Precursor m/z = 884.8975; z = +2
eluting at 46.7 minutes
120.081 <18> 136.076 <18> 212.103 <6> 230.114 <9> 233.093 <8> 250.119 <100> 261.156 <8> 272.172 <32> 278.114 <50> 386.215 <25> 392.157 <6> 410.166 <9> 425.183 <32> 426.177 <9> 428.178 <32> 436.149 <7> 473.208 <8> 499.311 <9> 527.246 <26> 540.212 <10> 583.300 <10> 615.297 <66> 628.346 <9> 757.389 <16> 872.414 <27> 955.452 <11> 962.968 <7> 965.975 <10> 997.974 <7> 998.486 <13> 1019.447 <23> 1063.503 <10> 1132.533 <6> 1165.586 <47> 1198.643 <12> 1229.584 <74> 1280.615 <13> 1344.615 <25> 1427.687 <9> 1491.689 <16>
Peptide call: NYFDPLM(ox)DEEINPR (confident)
Elemental formula: C77H113N19O27S | Calculated monoisotopic mass: 1767.7774 Da | Mass error: +1.7 ppm | Bond coverage: 10 of 13 | Taxon: Homo sapiens | Measured neutral mass: 1767.780 Da | Order not fixed by the main ion series: N1-Y2, E10-I11, P13-R14
Fragment annotation:
272.172  y(2)
386.215  y(3)
628.346  y(5)
757.389  y(6)
872.414  y(7)
1019.447  y(8)
1132.533  y(9)
1229.584  y(10)
615.297  y(10)²⁺
1344.615  y(11)
1491.689  y(12)
278.114  b(2)
425.183  b(3)
540.212  b(4)
955.452  y(8)-CH4SO
1165.586  y(10)-CH4SO
583.300  y(10)-CH4SO²⁺
1280.615  y(11)-CH4SO
1427.687  y(12)-CH4SO
250.119  a(2)
212.103  internal NP
473.208  internal DPLM(ox)
120.081  immonium F
136.076  immonium Y

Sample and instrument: organism=Homo sapiens. The sample was digested using trypsin. How were the ions fragmented? By HCD.